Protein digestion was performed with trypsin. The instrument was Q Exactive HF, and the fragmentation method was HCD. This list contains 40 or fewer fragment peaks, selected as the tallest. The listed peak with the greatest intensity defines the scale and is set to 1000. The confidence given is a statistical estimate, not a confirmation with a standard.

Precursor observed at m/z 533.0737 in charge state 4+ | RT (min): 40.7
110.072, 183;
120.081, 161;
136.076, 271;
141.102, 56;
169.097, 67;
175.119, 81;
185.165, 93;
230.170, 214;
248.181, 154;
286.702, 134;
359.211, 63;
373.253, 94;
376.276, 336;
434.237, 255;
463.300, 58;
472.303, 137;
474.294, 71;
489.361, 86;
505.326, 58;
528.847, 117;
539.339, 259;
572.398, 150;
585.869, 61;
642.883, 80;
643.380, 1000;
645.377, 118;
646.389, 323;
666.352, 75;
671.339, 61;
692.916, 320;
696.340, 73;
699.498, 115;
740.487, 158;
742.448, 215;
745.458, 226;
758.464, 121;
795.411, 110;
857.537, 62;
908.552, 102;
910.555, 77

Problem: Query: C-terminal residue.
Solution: R = arginine.

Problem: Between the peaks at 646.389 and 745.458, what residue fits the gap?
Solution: Observed 99.069, residue mass 99.068, matched to valine (V).

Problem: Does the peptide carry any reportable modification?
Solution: Yes, the peptide is modified: a TMT 6/10/11-plex tag on the N-terminus and a TMT 6/10/11-plex tag on K3.

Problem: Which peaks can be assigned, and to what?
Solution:
- 175.119: y1 +R
- 434.237: y4 +SAT
- 646.389: y6 +IV
- 745.458: y7 +V
- 373.253: b3²⁺ +[+229.1629]-ASK[+229.1629]
- 472.303: b5²⁺ +PT
- 528.847: b6²⁺ +L
- 585.869: b7²⁺ +N
- 643.380: b8²⁺ +D
- 692.916: b9²⁺ +V
- 742.448: b10²⁺ +V
- 463.300: b5-H2O²⁺
- 230.170: whole tag

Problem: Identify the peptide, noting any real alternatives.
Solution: [+229.1629]-ASK[+229.1629]PTLNDVVIVSATR
Conf.: confident

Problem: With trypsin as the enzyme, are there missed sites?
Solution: None were missed.